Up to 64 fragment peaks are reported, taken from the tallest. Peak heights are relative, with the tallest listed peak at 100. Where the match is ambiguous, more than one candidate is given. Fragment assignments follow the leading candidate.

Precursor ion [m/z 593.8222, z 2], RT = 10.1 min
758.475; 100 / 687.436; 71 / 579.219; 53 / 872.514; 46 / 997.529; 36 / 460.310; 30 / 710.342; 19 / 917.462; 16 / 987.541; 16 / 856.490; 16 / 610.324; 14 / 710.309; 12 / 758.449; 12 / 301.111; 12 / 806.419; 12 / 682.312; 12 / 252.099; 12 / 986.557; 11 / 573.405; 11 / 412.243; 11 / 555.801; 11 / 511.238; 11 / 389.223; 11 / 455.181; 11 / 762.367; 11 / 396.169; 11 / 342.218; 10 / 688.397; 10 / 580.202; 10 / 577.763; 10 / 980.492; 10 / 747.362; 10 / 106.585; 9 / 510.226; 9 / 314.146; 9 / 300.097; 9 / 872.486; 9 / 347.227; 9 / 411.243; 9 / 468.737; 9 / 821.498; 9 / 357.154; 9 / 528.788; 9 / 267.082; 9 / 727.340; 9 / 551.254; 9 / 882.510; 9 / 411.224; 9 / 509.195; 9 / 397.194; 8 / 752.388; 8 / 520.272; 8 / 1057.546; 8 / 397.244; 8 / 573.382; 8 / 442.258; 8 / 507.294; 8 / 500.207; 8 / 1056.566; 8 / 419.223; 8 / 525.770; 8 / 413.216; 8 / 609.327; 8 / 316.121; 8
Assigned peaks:
347.227	y3
460.310	y4
687.436	y6
758.475	y7
872.514	y8
986.557	y9
500.207	b5
727.340	b7
1056.566	y10-NH3
528.788	y10-NH3++
710.309	b7-NH3
316.121	internal SNN
Match: [Acetyl]-ASNNANLLTVK - 99%
PTMs: acetylation on the N-terminus | Matched intensity: 35% | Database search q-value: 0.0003 | Protein's organism: Plasmodium berghei | Order taken from the database: A1-S2, N6-L7, T9-K11

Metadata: The digestion used trypsin.